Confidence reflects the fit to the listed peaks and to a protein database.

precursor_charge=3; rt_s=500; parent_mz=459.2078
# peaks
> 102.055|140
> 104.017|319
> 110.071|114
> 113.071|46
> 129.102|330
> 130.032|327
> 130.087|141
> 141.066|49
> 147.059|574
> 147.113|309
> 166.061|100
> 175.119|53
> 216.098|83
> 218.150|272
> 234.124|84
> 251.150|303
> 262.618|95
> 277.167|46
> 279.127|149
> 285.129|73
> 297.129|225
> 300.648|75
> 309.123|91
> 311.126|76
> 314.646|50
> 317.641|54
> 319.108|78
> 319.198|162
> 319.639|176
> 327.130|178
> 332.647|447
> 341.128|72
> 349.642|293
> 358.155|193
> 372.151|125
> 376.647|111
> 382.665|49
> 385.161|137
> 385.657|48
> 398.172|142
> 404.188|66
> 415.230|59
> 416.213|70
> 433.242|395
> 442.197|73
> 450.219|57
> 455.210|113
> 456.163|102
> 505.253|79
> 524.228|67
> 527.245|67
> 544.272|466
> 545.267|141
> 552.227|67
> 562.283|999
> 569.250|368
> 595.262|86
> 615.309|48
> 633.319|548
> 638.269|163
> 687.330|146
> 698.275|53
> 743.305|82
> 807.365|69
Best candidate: IHM(ox)GNC(pam)AENTAK [99%]
Precursor error: -0.3 ppm | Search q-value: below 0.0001 | Protein match: Acetyl-CoA acetyltransferase, mitochondrial (ACAT1, Q29RZ0) | Position in protein: 186-197 | Organism: Bos taurus | Precursor neutral mass: 1374.602 Da
Fragment ions:
m/z 147.113: y(1) +K
m/z 218.150: y(2) +A
m/z 319.198: y(3) +T
m/z 433.242: y(4) +N
m/z 562.283: y(5) +E
m/z 633.319: y(6) +A
m/z 807.365: y(7) +C(pam)
m/z 404.188: y(7)^2
m/z 251.150: b(2) +IH
m/z 455.210: b(4) +M(ox)G
m/z 569.250: b(5) +N
m/z 285.129: b(5)^2
m/z 372.151: b(6)^2 +C(pam)
m/z 129.102: y(1)-H2O
m/z 130.087: y(1)-NH3
m/z 415.230: y(4)-H2O
m/z 416.213: y(4)-NH3
m/z 544.272: y(5)-H2O
m/z 615.309: y(6)-H2O
m/z 505.253: b(5)-CH4SO
m/z 552.227: b(5)-NH3
m/z 216.098: int(NT)
m/z 319.108: int(M(ox)GN)
m/z 456.163: int(HM(ox)GN)
m/z 102.055: E immonium
m/z 110.071: H immonium

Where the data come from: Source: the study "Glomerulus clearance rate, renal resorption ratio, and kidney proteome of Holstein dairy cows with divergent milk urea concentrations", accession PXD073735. Source organism: Bos taurus. Experimental condition: strain: German Holstein; material: kidney cortex and medulla; medium: total mixed ration, 15% crude protein. The sample was digested using trypsin. Acquired on Q Exactive HF.